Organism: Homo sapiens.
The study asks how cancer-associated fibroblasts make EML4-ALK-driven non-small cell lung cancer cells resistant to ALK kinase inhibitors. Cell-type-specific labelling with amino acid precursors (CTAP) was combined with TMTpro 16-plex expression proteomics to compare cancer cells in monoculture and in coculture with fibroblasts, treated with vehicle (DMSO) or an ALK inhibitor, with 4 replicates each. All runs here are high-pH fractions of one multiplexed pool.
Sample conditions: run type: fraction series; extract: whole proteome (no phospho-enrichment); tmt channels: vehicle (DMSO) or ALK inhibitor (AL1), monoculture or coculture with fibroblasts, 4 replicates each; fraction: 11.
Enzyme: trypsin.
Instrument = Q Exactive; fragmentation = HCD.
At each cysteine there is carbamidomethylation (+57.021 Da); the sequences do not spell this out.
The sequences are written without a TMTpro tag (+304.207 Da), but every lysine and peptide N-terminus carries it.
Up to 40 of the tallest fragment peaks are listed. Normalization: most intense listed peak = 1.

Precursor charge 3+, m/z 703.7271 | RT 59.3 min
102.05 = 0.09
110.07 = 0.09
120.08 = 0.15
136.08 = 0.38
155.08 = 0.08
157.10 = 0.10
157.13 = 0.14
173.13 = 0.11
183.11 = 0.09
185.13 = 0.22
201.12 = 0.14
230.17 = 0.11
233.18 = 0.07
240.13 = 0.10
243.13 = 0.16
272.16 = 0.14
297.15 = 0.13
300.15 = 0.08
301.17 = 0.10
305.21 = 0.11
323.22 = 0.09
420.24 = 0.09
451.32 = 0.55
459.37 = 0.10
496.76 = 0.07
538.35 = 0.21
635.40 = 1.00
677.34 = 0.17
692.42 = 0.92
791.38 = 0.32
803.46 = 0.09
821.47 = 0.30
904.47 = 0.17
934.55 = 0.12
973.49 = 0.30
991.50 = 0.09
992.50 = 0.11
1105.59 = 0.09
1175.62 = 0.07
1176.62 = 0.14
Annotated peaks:
- 102.05: imm(E)
- 155.08: int GP
- 157.13: int LA-CO
- 173.13: int LS-CO
- 183.11: int LS-H2O
- 185.13: int LA
- 201.12: int LS
- 243.13: int IE
- 272.16: int SLA
- 300.15: int IEG
- 305.21: intact tag
- 420.24: b1
- 451.32: y1
- 538.35: y2
- 635.40: y3
- 677.34: b4
- 692.42: y4
- 791.38: b6
- 803.46: y5-H2O
- 821.47: y5
- 904.47: b7
- 934.55: y6
- 973.49: b8-H2O
- 991.50: b8
- 992.50: b8 M+1
- 1175.62: b10
Match: DAGEGGLSLAIEGPSK
Chance of being right: 0.99
PTMs: only the fixed ones | Theoretical neutral mass: 2108.1610 Da | Mass error: -0.7 ppm | Protein's organism: Homo sapiens | Neutral mass: 2108.159 Da | Residues whose order the peaks leave open: A2-E4, L9-A10